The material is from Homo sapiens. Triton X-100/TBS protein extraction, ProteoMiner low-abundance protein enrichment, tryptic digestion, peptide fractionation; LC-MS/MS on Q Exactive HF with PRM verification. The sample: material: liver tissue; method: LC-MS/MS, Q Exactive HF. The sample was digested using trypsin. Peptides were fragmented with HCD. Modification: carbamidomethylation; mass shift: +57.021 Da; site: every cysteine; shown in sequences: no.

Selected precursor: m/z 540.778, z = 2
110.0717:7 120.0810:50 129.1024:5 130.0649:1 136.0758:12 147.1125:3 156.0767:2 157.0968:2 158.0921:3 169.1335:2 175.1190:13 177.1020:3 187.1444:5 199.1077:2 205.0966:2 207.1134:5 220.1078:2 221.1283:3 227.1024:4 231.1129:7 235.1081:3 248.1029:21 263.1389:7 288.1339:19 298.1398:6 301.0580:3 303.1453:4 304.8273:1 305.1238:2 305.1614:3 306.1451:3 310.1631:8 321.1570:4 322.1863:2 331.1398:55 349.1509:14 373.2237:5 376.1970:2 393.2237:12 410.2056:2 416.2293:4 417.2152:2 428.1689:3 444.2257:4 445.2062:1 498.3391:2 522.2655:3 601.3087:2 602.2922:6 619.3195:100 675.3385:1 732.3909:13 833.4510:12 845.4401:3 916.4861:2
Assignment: [+43.0058]-GFTIPEAFR 99%
PTMs: carbamylation on the N-terminus
Chemical formula: C50H73N13O14
Explained intensity: 71%
Protein match: Chloride intracellular channel protein 1 (CLIC1, O00299)
Position in protein: 196-204
Taxon: Homo sapiens
Interpreted peaks:
120.08	imm(F)
158.09	y1-NH3
175.12	y1
199.11	internal PE-CO
220.11	a2
227.10	internal PE
248.10	b2
298.14	internal PEA
305.16	y2-NH3
310.16	y5²⁺
321.16	a3
322.19	y2
331.14	b3-H2O
349.15	b3
376.20	y3-NH3
393.22	y3
444.23	b4-H2O
445.21	internal PEAF
522.27	y4
601.31	y5-H2O
602.29	y5-NH3
619.32	y5
833.45	y7